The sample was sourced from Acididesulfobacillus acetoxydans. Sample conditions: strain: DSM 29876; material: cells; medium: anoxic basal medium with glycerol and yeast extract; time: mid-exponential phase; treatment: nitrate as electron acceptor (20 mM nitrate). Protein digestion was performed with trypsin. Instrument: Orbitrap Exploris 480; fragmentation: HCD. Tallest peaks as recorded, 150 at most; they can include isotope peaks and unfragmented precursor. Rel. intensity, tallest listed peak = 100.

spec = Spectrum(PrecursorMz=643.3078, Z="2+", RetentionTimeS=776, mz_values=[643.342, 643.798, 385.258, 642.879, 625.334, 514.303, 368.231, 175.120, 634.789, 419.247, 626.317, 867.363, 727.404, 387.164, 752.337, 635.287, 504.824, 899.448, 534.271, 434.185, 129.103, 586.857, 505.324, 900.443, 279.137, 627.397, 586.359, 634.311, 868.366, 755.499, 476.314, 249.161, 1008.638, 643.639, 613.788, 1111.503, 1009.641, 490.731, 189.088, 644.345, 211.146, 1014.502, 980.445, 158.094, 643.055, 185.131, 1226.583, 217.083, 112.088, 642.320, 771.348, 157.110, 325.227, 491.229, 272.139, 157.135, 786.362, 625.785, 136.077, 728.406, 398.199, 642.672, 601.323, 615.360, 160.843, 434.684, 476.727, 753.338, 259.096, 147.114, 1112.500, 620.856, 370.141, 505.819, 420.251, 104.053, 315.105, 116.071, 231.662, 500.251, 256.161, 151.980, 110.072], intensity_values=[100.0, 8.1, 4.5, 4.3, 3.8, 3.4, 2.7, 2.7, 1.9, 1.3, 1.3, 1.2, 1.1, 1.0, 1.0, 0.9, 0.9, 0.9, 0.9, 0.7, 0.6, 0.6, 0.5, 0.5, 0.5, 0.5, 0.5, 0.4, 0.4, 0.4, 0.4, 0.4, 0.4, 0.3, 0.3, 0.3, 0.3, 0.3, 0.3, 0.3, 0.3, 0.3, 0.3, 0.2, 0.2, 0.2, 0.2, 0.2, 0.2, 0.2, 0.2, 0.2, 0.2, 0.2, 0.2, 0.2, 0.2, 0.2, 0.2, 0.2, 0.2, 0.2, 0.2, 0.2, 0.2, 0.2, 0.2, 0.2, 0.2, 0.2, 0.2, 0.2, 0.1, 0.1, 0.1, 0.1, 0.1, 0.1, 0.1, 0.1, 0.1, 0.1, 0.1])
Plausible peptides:
* RDDLHDDLMR [firm]
Molecular formula: C51H84N18O19S | Monoisotopic mass: 1284.5881 Da | Mass error: +10.1 ppm | Backbone bonds with an ion: 7 of 9 | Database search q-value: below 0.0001 | Organism: Acididesulfobacillus acetoxydans | Precursor neutral mass: 1284.601 Da
Fragment assignments: y1 at 175.120, y3 at 419.247, y4 at 534.271, y6 at 786.362, y7 at 899.448, b2 at 272.139, b3 at 387.164, b4 at 500.251, b6 at 752.337, b7 at 867.363, b7++ at 434.185, b8 at 980.445, b8++ at 490.731, b9 at 1111.503, y1-H2O at 157.110, y1-NH3 at 158.094, b3-NH3 at 370.141, prec-NH3++ at 634.789, immonium M at 104.053, immonium H at 110.072, immonium R-NH3 at 112.088, y3 iso1 at 420.251, b7++ iso1 at 434.684, b8++ iso1 at 491.229, prec-NH3++ iso1 at 635.287, b6 iso1 at 753.338, b7 iso1 at 868.366, y7 iso1 at 900.443, b9 iso1 at 1112.500